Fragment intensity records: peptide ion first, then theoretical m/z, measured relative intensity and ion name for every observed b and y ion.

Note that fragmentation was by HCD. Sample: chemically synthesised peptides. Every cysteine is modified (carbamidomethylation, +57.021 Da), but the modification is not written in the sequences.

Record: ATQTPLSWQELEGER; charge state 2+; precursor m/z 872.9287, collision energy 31
moz=173.092; h=38; ann=b2
moz=175.119; h=68; ann=y1
moz=301.151; h=84; ann=b3
moz=361.183; h=156; ann=y3
moz=402.198; h=224; ann=b4
moz=490.226; h=80; ann=y4
moz=499.251; h=9; ann=b5
moz=603.310; h=76; ann=y5
moz=612.335; h=31; ann=b6
moz=672.333; h=396; ann=y11(2+)
moz=699.367; h=9; ann=b7
moz=722.857; h=88; ann=y12(2+)
moz=732.352; h=112; ann=y6
moz=860.411; h=164; ann=y7
moz=885.446; h=9; ann=b8
moz=1046.490; h=218; ann=y8
moz=1133.522; h=369; ann=y9
moz=1246.606; h=93; ann=y10
moz=1343.659; h=1000; ann=y11
moz=1444.707; h=160; ann=y12
moz=1572.765; h=9; ann=y13

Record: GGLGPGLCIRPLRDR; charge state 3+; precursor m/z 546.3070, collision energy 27
moz=115.050; h=16; ann=b2
moz=175.119; h=300; ann=y1
moz=228.134; h=164; ann=b3
moz=280.169; h=6; ann=y4(2+)
moz=285.156; h=199; ann=b4
moz=290.146; h=12; ann=y2
moz=328.696; h=12; ann=y5(2+)
moz=382.208; h=15; ann=b5
moz=406.746; h=6; ann=y6(2+)
moz=439.230; h=10; ann=b6
moz=446.247; h=25; ann=y3
moz=463.288; h=11; ann=y7(2+)
moz=491.269; h=6; ann=b10(2+)
moz=543.303; h=85; ann=y8(2+)
moz=552.314; h=11; ann=b7
moz=599.846; h=48; ann=y9(2+)
moz=628.356; h=118; ann=y10(2+)
moz=656.384; h=24; ann=y5
moz=674.388; h=10; ann=b13(2+)
moz=676.883; h=867; ann=y11(2+)
moz=705.393; h=1000; ann=y12(2+)
moz=731.901; h=131; ann=b14(2+)
moz=761.935; h=29; ann=y13(2+)
moz=981.530; h=5; ann=b10

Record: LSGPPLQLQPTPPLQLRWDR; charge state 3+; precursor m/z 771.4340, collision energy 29
moz=175.119; h=172; ann=y1
moz=201.123; h=83; ann=b2
moz=258.145; h=29; ann=b3
moz=355.198; h=41; ann=b4
moz=452.250; h=60; ann=b5
moz=565.334; h=43; ann=b6
moz=590.833; h=185; ann=y9(2+)
moz=641.357; h=32; ann=y10(2+)
moz=689.883; h=1000; ann=y11(2+)
moz=693.393; h=106; ann=b7
moz=745.410; h=273; ann=y5
moz=753.912; h=362; ann=y12(2+)
moz=806.477; h=32; ann=b8
moz=810.454; h=573; ann=y13(2+)
moz=873.469; h=48; ann=y6
moz=874.484; h=392; ann=y14(2+)
moz=931.026; h=132; ann=y15(2+)
moz=934.536; h=46; ann=b9
moz=979.552; h=736; ann=y16(2+)
moz=1028.078; h=83; ann=y17(2+)
moz=1056.589; h=203; ann=y18(2+)
moz=1100.105; h=231; ann=y19(2+)

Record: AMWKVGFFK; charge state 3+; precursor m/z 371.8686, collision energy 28
moz=147.113; h=517; ann=y1
moz=203.085; h=114; ann=b2
moz=294.181; h=261; ann=y2
moz=363.221; h=99; ann=y6(2+)
moz=441.250; h=86; ann=y3
moz=456.261; h=316; ann=y7(2+)
moz=498.271; h=443; ann=y4
moz=521.781; h=75; ann=y8(2+)
moz=597.340; h=1000; ann=y5
moz=725.434; h=612; ann=y6
moz=911.514; h=143; ann=y7

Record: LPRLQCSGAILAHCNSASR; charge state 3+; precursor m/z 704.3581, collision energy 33
moz=175.119; h=491; ann=y1
moz=367.245; h=74; ann=b3
moz=416.180; h=664; ann=y7(2+)
moz=451.698; h=143; ann=y8(2+)
moz=456.740; h=114; ann=b8(2+)
moz=492.258; h=341; ann=b9(2+)
moz=508.241; h=138; ann=y9(2+)
moz=534.263; h=306; ann=y5
moz=548.800; h=113; ann=b10(2+)
moz=672.328; h=642; ann=y13(2+)
moz=694.294; h=885; ann=y6
moz=831.353; h=1000; ann=y7
moz=846.427; h=165; ann=b15(2+)
moz=902.390; h=915; ann=y8
moz=912.472; h=126; ann=b8
moz=983.509; h=861; ann=b9
moz=1015.474; h=512; ann=y9
moz=1096.593; h=484; ann=b10
moz=1280.714; h=307; ann=b12